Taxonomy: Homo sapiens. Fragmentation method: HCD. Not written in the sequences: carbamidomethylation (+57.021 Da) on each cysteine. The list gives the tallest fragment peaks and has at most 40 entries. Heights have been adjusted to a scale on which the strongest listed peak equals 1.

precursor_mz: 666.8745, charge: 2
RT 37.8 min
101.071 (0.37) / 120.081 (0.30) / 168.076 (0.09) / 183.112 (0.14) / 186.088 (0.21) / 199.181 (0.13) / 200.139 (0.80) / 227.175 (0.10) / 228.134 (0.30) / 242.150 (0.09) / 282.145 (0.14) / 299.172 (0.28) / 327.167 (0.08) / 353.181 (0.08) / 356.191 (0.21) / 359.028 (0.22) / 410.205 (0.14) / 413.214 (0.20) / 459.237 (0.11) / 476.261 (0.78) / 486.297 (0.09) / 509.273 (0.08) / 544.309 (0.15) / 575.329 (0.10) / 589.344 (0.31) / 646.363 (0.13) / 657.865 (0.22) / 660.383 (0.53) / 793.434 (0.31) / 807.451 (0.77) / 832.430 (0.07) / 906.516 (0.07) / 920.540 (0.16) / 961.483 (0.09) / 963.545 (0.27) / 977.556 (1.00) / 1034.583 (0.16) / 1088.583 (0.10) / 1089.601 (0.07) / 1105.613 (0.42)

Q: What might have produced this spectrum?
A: NLQGLFALPFGR (confidence 99%)

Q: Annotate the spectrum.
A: 101.071 -> Q immonium, 120.081 -> F immonium, 186.088 -> internal QG, 200.139 -> a2, 228.134 -> b2, 242.150 -> internal LQ, 299.172 -> internal LQG, 356.191 -> b3, 413.214 -> b4, 459.237 -> y4-NH3, 476.261 -> y4, 509.273 -> b5-NH3, 589.344 -> y5, 657.865 -> parent-H2O²⁺, 660.383 -> y6, 807.451 -> y7, 920.540 -> y8, 977.556 -> y9, 1088.583 -> y10-NH3, 1105.613 -> y10